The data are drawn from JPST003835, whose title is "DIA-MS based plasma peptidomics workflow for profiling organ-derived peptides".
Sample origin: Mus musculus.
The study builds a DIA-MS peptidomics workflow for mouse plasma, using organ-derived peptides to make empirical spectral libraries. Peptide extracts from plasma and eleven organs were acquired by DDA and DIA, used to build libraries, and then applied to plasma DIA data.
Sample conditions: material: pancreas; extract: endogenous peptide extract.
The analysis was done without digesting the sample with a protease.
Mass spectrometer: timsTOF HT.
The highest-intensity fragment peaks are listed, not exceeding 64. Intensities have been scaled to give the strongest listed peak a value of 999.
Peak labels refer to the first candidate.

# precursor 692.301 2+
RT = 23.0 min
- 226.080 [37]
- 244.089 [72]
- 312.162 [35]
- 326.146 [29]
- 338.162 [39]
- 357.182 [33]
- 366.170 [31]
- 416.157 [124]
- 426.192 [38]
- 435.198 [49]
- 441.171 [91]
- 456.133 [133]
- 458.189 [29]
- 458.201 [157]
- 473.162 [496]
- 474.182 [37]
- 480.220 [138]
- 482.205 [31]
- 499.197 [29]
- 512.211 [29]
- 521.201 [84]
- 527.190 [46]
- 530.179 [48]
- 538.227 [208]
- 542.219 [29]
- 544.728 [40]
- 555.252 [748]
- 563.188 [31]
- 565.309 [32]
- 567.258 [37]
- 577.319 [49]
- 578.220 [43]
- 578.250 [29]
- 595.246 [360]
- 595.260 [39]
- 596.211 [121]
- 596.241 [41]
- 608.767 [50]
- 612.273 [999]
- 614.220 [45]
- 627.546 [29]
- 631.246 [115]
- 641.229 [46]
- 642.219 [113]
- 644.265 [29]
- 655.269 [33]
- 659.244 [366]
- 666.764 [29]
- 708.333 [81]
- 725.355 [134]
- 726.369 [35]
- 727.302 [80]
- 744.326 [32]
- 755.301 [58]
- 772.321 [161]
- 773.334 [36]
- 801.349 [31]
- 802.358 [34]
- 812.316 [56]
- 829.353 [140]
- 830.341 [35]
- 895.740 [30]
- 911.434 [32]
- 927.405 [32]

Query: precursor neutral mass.
Applying (m/z − 1.00728) × 2 yields 1382.587 Da.

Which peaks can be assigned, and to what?
y4 458.201
y5 +P 555.252
y6 +G 612.273
y7 +I 725.355
y8 +W 911.434
b2 +DQ 244.089
b4 +ND 473.162
b5 +W 659.244
b6 +I 772.321
b7 +G 829.353
y4-NH3 441.171
y5-NH3 538.227
y6-NH3 595.246
y7-NH3 708.333
b2-H2O 226.080
b4-NH3 456.133
b5-H2O 641.229
b5-NH3 642.219
b6-NH3 755.301
b7-NH3 812.316
a5 631.246
a6 744.326
a7 801.349
int. PNN 326.146
int. NDW 416.157

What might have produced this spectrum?
DQNDWIGPPNNN, 0.99

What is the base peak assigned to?
m/z 612.273 corresponds to y6, i.e. the last 6 residues (GPPNNN), charge 1+.